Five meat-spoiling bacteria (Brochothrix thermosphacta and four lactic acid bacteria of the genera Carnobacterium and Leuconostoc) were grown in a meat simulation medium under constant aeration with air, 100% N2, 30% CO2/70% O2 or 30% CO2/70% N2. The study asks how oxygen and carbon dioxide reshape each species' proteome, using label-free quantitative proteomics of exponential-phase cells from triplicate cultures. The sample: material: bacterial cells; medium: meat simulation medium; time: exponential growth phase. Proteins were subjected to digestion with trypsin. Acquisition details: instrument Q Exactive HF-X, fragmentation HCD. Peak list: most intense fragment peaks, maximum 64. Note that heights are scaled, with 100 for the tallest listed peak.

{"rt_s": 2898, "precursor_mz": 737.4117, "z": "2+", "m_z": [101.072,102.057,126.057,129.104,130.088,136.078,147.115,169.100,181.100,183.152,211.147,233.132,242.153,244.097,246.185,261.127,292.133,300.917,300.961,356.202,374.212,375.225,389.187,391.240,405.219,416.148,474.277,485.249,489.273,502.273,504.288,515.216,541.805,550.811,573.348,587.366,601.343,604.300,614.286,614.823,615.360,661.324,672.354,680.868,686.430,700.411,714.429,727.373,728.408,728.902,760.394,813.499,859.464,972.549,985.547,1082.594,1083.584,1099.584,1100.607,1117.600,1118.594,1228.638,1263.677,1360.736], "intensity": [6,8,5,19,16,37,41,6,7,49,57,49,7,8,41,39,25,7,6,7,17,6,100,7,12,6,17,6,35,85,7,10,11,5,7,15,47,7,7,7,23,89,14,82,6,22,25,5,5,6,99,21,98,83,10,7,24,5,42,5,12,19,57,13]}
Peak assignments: 147.12 y1, 246.19 y2, 375.23 y3, 489.27 y4, 604.30 y5, 661.32 y6, 760.39 y7, 859.46 y8, 972.55 y9, 1100.61 y10, 550.81 y10^2, 1263.68 y11, 1360.74 y12, 680.87 y12^2, 211.15 b2, 374.21 b3, 502.27 b4, 615.36 b5, 714.43 b6, 813.50 b7, 985.55 b9, 1099.58 b10, 1228.64 b11, 129.10 y1-H2O, 130.09 y1-NH3, 1082.59 y10-H2O, 1083.58 y10-NH3, 541.81 y10-H2O^2, 672.35 y12-NH3^2, 356.20 b3-H2O, 485.25 b4-NH3, 183.15 a2, 474.28 a4, 587.37 a5, 686.43 a6, 728.41 prec-H2O^2, 728.90 prec-NH3^2, 233.13 int. PY-CO, 242.15 int. QL, 244.10 int. NE, 261.13 int. PY, 292.13 int. YQ, 389.19 int. PYQ, 405.22 int. YQL, 416.15 int. GDNE, 504.29 int. YQLV, 601.34 int. PYQLV, 700.41 int. PYQLVV, 101.07 immonium Q, 102.06 immonium E, 136.08 immonium Y
Proposed sequence: IPYQLVVGDNEVK
Est. probability: 99%
Modifications: none
Molecular formula: C67H108N16O21
Mass error: +14.5 ppm
Intensity explained: 94%
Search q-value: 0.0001
From protein: Threonine--tRNA ligase (thrS, A0A2R7ZZW9)
Species: Carnobacterium divergens
Precursor neutral mass: 1472.809 Da
Order taken from the database: none